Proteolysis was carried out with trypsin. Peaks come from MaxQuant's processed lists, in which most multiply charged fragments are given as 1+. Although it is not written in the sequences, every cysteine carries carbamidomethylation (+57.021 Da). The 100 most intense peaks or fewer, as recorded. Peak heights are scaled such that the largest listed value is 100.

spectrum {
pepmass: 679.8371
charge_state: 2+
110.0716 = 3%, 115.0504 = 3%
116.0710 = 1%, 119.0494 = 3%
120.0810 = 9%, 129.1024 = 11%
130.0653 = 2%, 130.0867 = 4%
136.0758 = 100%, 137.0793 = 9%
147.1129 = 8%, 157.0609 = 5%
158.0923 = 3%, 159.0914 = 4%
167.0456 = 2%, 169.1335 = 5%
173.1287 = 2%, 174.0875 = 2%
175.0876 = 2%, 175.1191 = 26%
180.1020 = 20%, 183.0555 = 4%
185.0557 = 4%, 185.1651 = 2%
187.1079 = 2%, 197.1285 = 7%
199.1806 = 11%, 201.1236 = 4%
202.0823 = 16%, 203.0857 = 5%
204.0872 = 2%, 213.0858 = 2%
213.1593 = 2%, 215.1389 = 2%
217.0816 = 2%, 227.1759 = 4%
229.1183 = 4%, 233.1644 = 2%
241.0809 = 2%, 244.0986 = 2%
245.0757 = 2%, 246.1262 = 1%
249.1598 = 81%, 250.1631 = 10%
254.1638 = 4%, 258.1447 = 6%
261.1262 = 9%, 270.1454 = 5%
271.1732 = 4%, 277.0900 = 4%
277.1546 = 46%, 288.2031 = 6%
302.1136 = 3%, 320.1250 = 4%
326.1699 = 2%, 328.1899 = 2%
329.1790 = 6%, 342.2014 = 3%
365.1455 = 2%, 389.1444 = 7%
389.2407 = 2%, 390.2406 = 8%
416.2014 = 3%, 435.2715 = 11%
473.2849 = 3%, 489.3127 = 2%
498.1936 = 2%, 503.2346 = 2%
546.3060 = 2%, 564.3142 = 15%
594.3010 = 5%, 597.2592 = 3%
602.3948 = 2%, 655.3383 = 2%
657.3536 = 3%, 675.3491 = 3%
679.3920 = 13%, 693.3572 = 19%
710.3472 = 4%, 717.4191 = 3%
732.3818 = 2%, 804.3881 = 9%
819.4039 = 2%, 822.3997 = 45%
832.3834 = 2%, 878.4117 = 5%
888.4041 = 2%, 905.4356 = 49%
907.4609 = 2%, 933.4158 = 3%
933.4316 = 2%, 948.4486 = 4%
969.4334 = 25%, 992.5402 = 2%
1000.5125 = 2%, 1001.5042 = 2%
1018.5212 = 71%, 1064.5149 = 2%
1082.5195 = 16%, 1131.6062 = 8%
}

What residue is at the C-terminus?
Arginine, R.

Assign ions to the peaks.
120.0810 [imm. F] | 136.0758 [imm. Y] | 137.0793 [imm. Y 13C] | 158.0923 [y1-NH3] | 175.1191 [y1] | 199.1806 [internal-LL-CO] | 227.1759 [internal-LL] | 249.1598 [a2] | 250.1631 [a2 13C] | 261.1262 [internal-LM[+15.9949]] | 271.1732 [y2-NH3] | 277.1546 [b2] | 288.2031 [y2] | 390.2406 [b3] | 435.2715 [y3] | 546.3060 [y4-H2O] | 564.3142 [y4] | 675.3491 [y5-H2O] | 693.3572 [y5] | 804.3881 [y6-H2O] | 822.3997 [y6] | 905.4356 [y7-CH4SO] | 969.4334 [y7] | 1018.5212 [y8-CH4SO] | 1064.5149 [y8-H2O] | 1082.5195 [y8] | 1131.6062 [y9-CH4SO]

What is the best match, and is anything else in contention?
YLLM[+15.9949]EEEFIR 99%